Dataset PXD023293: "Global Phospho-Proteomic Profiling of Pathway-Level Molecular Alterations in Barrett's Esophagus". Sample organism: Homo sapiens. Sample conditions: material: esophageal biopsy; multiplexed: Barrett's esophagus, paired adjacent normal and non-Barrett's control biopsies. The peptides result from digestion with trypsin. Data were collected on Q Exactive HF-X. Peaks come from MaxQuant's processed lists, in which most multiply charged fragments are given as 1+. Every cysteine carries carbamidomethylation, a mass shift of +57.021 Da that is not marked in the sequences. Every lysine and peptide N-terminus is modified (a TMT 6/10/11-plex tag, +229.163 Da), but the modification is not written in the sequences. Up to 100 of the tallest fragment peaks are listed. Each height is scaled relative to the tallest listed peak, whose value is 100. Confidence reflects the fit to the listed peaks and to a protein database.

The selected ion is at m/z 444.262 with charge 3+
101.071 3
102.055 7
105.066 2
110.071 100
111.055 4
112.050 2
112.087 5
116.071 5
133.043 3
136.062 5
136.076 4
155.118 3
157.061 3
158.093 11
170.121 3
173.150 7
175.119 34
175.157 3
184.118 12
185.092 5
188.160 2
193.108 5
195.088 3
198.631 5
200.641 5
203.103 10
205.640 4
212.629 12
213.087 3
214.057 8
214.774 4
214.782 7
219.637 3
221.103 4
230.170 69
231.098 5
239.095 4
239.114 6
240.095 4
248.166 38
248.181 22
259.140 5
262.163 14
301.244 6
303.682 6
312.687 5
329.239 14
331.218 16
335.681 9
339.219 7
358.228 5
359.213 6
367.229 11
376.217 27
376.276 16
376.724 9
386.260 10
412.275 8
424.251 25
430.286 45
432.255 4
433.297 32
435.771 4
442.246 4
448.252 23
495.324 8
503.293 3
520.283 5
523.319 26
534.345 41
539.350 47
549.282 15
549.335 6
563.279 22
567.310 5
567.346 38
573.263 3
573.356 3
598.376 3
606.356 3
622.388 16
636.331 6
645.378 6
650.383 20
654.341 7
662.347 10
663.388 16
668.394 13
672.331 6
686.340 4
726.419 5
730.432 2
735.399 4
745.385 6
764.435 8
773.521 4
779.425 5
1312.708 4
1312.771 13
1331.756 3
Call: VTHTETGK 0.99
Mods: only the fixed ones
Theoretical neutral mass: 1329.7658 Da
Bonds covered: 7 of 7
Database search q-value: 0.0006
Protein match: SWI/SNF-related matrix-associated actin-dependent regulator of chromatin subfamily A member 2 (SMARCA2, P51531)
Residues: 597-604
Assignments: 102.055 [immonium E] | 110.071 [immonium H] | 230.170 [tag ion] | 301.244 [a_1] | 329.239 [b_1] | 376.276 [y_1] | 412.275 [b_2-H2O] | 430.286 [b_2] | 433.297 [y_2] | 442.246 [y_6-H2O^2+] | 534.345 [y_3] | 539.350 [a_3] | 549.335 [b_3-H2O] | 567.346 [b_3] | 645.378 [y_4-H2O] | 650.383 [b_4-H2O] | 663.388 [y_4] | 668.394 [b_4] | 764.435 [y_5] | 779.425 [b_5-H2O]